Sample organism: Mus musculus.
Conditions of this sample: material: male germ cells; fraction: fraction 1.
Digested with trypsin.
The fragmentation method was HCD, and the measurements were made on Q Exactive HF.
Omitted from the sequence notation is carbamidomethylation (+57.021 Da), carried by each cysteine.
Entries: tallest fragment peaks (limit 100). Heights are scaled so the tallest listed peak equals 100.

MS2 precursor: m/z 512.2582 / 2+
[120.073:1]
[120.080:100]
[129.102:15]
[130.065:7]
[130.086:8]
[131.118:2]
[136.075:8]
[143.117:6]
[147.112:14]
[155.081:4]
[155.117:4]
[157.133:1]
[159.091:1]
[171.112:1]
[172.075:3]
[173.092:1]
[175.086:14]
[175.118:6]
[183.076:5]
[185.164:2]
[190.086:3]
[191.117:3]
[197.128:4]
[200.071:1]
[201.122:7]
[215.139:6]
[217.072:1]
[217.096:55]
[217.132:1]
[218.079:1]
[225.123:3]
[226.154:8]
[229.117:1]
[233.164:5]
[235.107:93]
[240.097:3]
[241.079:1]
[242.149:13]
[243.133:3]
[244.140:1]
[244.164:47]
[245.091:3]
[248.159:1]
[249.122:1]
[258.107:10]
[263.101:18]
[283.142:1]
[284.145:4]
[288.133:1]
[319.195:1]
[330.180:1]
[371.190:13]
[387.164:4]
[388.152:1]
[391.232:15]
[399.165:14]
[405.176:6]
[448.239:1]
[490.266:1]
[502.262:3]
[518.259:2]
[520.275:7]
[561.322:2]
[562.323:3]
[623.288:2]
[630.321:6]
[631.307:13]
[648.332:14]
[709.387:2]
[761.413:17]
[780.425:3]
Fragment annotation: {"y1": 147.112, "y2": 244.164, "y3": 391.232, "y4": 520.275, "y5": 648.332, "y6": 761.413, "b2": 263.101, "y1-H2O": 129.102, "y1-NH3": 130.086, "y2-H2O": 226.154, "y4-H2O": 502.262, "y5-H2O": 630.321, "y5-NH3": 631.307, "b2-H2O": 245.091, "a2": 235.107, "QE-H2O internal": 240.097, "IQ internal": 242.149, "QE internal": 258.107, "IQE internal": 371.190, "QEF-H2O internal": 387.164, "QEF internal": 405.176, "FIQE internal": 518.259, "imm. F": 120.080}
Sequence: DFIQEFPK [0.99]
Modifications: none | Chemical formula: C49H70N10O14 | Calculated mass: 1022.5073 Da | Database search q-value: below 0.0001 | Taxon: Mus musculus | Order taken from the database: D1-F2